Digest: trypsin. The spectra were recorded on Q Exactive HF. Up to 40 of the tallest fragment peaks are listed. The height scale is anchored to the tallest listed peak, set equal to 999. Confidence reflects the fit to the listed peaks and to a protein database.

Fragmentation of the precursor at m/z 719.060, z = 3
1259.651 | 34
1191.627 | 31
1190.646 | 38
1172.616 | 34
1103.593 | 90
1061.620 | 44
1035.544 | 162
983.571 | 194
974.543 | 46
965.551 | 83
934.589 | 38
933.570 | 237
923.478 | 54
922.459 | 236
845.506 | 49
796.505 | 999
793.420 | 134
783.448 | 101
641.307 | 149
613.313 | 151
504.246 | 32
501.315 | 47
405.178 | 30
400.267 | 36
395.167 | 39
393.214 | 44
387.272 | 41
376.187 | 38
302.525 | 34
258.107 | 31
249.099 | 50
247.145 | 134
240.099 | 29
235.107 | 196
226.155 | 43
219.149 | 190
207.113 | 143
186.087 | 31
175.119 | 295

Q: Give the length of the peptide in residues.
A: Residue count: 18.

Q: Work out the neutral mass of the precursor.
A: By the relation M = (m/z − 1.00728) × 3, M is 2154.158 Da.

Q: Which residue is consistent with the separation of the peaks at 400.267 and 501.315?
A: Taking the difference yields 101.048, in agreement with threonine (T), residue mass 101.048.

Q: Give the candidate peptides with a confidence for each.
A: QRGITINISHIEYETPKR (confident)

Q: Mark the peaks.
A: y1 (175.12); y3 (400.27); y4 (501.32); b7 (783.45); y6 (793.42); y7 (922.46); b9-H2O (965.55); b9 (983.57); y8 (1035.54); b10-NH3 (1103.59); y9 (1172.62); y10 (1259.65)